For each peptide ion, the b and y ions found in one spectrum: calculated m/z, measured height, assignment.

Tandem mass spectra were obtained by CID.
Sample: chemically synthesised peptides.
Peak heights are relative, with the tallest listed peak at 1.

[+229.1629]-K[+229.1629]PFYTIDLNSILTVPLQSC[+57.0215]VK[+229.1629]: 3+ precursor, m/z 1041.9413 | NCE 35
- 376.276 0.050 y1
- 475.344 0.010 y2
- 530.805 0.070 y7^2
- 580.339 0.010 y8^2
- 587.428 0.020 b1
- 635.375 0.020 y3
- 662.389 0.050 b7^2
- 718.931 0.010 b8^2
- 722.407 0.060 y4
- 775.953 0.030 b9^2
- 787.463 0.010 y12^2
- 819.469 0.050 b10^2
- 850.465 0.040 y5
- 876.011 0.150 b11^2
- 932.553 0.460 b12^2
- 963.549 0.060 y6
- 983.077 0.180 b13^2
- 994.613 0.040 b4
- 1015.082 0.070 y16^2
- 1060.602 1.000 y7
- 1137.679 0.030 b16^2
- 1159.671 0.100 y8
- 1201.709 0.050 b17^2
- 1208.744 0.010 b6
- 1245.225 0.010 b18^2
- 1260.718 0.120 y9
- 1325.240 0.010 b19^2
- 1373.802 0.100 y10
- 1374.774 0.120 b20^2
- 1486.886 0.010 y11
- 1550.898 0.010 b9
- 1751.014 0.010 b11

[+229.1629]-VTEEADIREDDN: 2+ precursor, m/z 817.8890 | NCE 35
- 329.239 0.040 b1
- 430.286 0.020 b2
- 474.207 0.010 y8^2
- 559.329 0.060 b3
- 572.314 0.040 b8^2
- 603.249 0.010 y10^2
- 636.835 0.070 b9^2
- 648.258 0.030 y5
- 688.371 0.090 b4
- 694.349 0.320 b10^2
- 751.862 0.800 b11^2
- 759.409 0.040 b5
- 761.342 0.830 y6
- 874.436 1.000 b6
- 876.369 0.160 y7
- 947.406 0.030 y8
- 987.520 0.040 b7
- 1076.449 0.020 y9
- 1205.492 0.010 y10
- 1306.539 0.030 y11

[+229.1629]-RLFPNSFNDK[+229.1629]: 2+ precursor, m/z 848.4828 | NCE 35
- 376.276 0.740 y1
- 386.271 0.120 b1
- 472.779 0.020 b6^2
- 491.303 0.030 y2
- 499.355 0.060 b2
- 603.335 0.030 b8^2
- 605.346 0.070 y3
- 646.424 0.100 b3
- 660.849 0.270 b9^2
- 743.477 0.020 b4
- 752.414 0.060 y4
- 839.446 0.230 y5
- 857.519 0.040 b5
- 944.552 0.020 b6
- 953.489 0.020 y6
- 1050.542 0.240 y7
- 1091.620 0.030 b7
- 1197.610 0.100 y8
- 1205.663 0.050 b8
- 1310.694 0.130 y9
- 1320.690 1.000 b9

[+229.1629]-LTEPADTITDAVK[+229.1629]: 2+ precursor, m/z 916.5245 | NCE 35
- 343.254 0.190 b1
- 376.276 0.330 y1
- 444.302 0.180 b2
- 475.344 0.110 y2
- 546.381 1.000 y3
- 573.345 0.780 b3
- 630.356 0.020 y10^2
- 661.408 0.090 y4
- 670.397 0.040 b4
- 741.434 0.090 b5
- 762.456 0.210 y5
- 856.461 0.920 b6
- 875.540 0.080 y6
- 957.509 0.090 b7
- 976.588 0.740 y7
- 1070.593 0.110 b8
- 1091.615 0.090 y8
- 1162.652 0.040 y9
- 1171.641 0.050 b9
- 1259.704 0.970 y10
- 1286.668 0.760 b10
- 1357.705 0.130 b11
- 1388.747 0.100 y11
- 1456.773 0.220 b12
- 1489.795 0.260 y12

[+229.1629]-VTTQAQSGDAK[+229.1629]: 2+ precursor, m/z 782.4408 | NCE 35
- 329.239 0.200 b1
- 353.700 0.010 y5^2
- 376.276 0.260 y1
- 430.286 0.060 b2
- 447.313 1.000 y2
- 531.334 0.090 b3
- 567.801 0.030 y9^2
- 618.325 0.130 y10^2
- 619.361 0.220 y4
- 659.393 0.310 b4
- 706.393 0.260 y5
- 730.430 0.330 b5
- 834.452 0.170 y6
- 858.488 0.160 b6
- 905.489 0.250 y7
- 945.520 0.110 b7
- 1002.542 0.050 b8
- 1033.548 0.110 y8
- 1117.569 0.880 b9
- 1134.595 0.210 y9
- 1188.606 0.090 b10
- 1235.643 0.340 y10

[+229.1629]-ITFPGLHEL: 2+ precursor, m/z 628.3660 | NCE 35
- 343.254 0.022 b1
- 398.203 0.189 y3
- 444.302 0.033 b2
- 498.297 0.645 b7^2
- 511.287 0.011 y4
- 562.819 1.000 b8^2
- 568.309 0.011 y5
- 591.370 0.167 b3
- 665.362 0.122 y6
- 745.445 0.111 b5
- 812.430 0.011 y7
- 858.529 0.711 b6
- 913.478 0.022 y8
- 995.588 0.067 b7

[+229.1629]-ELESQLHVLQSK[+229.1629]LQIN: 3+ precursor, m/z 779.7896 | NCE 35
- 359.213 0.041 b1
- 374.203 0.020 y3
- 422.776 0.020 y5^2
- 466.292 0.041 y6^2
- 472.297 0.041 b2
- 487.287 0.041 y4
- 530.322 0.061 y7^2
- 533.790 0.939 b7^2
- 583.324 0.469 b8^2
- 586.864 0.061 y8^2
- 601.339 0.163 b3
- 636.398 0.184 y9^2
- 639.866 0.347 b9^2
- 688.371 0.286 b4
- 703.896 0.510 b10^2
- 704.927 0.347 y10^2
- 747.412 0.551 b11^2
- 761.469 1.000 y11^2
- 816.430 0.204 b5
- 825.499 0.061 y12^2
- 844.545 0.204 y5
- 869.015 0.102 y13^2
- 926.041 0.204 b12^2
- 929.514 0.490 b6
- 931.577 0.306 y6
- 933.536 0.082 y14^2
- 982.583 0.245 b13^2
- 990.078 0.041 y15^2
- 1046.612 0.163 b14^2
- 1059.636 0.224 y7
- 1066.573 0.082 b7
- 1165.641 0.041 b8
- 1172.720 0.245 y8
- 1271.788 0.082 y9

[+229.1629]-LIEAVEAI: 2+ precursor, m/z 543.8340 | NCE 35
- 203.139 0.250 y2
- 332.182 0.375 y3
- 431.250 0.250 y4
- 456.338 0.125 b2
- 502.287 0.062 y5
- 656.418 0.187 b4
- 755.486 0.812 b5
- 884.529 1.000 b6
- 955.566 0.437 b7